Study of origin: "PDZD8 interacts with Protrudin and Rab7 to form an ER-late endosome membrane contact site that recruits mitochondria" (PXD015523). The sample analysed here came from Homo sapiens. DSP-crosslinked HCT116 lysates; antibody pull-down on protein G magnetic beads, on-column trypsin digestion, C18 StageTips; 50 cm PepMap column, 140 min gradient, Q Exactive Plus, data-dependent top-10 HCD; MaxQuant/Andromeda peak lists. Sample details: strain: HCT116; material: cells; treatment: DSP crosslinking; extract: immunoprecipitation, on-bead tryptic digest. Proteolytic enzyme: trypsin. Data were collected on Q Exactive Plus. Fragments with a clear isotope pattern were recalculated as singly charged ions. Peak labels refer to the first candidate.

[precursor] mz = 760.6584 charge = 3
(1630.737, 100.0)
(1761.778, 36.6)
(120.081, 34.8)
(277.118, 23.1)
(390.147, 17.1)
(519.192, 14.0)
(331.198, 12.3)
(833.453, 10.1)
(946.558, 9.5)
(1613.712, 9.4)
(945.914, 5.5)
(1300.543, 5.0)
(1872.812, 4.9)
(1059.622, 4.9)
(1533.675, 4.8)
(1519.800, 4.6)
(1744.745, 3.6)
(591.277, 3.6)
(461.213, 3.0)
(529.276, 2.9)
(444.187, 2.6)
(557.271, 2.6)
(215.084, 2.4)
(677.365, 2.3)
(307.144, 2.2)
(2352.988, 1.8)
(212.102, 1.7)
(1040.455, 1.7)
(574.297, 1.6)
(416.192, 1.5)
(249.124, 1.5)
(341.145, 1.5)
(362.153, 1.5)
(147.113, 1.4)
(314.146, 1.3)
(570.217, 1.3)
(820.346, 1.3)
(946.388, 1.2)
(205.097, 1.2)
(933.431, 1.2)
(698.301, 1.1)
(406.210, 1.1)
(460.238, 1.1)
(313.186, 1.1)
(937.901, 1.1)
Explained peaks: y1 = 147.113; y3 = 331.198; y4 = 460.238; y5 = 591.277; y7 = 820.346; y8 = 933.431; y13 = 1533.675; y14 = 1630.737; y15 = 1761.778; y16²⁺ = 945.914; b3 = 390.147; b4 = 519.192; y3-H2O = 313.186; y14-NH3 = 1613.712; y15-NH3 = 1744.745; y16-H2O = 1872.812; a2 = 215.084; a3 = 362.153; int. PN = 212.102; int. FE-CO = 249.124; int. FE = 277.118; int. PNE = 341.145; int. PNEND = 570.217; Imm-F = 120.081
Ranked matches:
1. C[Pyro-carbamidomethyl]VFEMPNENDKLNDMEPSK - 0.70
2. something else - 0.30
Measured neutral mass: 2278.953 Da